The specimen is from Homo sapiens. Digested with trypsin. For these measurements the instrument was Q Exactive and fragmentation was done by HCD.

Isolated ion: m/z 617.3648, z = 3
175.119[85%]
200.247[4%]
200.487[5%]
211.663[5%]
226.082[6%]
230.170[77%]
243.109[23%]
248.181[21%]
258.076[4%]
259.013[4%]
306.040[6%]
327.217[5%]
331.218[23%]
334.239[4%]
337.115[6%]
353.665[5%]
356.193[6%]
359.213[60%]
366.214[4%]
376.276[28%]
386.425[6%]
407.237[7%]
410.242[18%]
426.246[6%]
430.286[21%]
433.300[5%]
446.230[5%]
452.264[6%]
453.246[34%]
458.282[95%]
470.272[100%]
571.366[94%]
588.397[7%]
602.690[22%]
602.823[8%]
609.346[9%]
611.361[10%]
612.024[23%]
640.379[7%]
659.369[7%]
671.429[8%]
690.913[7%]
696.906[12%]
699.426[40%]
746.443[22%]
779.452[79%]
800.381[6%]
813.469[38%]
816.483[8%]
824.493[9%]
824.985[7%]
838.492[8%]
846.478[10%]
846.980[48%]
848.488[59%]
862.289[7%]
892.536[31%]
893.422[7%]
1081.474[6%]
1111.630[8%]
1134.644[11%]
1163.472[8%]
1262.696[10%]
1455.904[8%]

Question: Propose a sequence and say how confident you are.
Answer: [+229.1629]-EVLQNQLGIRPPTR
Estimated confidence: 99%

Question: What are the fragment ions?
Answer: 470.272 y4, 458.282 b2, 571.366 b3, 175.119 y1, 779.452 y7-NH3, 230.170 whole tag, 359.213 b1, 699.426 b4, 813.469 b5, 453.246 y4-NH3, 892.536 y8-NH3, 243.109 internal-QN, 331.218 a1, 746.443 y13^2, 430.286 a2, 696.906 y12^2, 1134.644 y10-NH3, 1262.696 y11-NH3, 611.361 parent-H2O^3, 609.346 y5-NH3, 671.429 a4, 838.492 b13^2, 1111.630 b8, 690.913 b10^2, 452.264 y4-H2O, 356.193 y3-NH3, 327.217 internal-GIR